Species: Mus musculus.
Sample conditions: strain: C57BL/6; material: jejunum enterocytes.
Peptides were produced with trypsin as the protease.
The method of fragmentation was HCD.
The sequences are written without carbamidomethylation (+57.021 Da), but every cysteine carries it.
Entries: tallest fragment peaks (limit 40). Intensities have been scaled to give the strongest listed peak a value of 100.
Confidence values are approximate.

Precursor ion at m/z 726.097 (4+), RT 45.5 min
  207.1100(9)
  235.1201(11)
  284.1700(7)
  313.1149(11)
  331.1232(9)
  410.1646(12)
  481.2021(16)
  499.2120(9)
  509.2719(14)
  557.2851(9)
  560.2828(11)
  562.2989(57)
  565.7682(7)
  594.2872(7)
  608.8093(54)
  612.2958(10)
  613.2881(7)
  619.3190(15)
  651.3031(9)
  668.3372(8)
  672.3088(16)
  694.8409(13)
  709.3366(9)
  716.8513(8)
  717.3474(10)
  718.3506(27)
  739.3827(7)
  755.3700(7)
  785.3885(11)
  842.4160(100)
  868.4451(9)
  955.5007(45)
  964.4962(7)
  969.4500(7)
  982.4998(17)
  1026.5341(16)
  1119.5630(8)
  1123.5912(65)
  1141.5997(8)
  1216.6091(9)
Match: VTVHWVDEAGASSTHCLSPQAEHAGVR
Match probability: 0.60
Matched peaks:
y6 668.34
y7 739.38
y9 964.50
y24^4 651.30
b18^2 969.45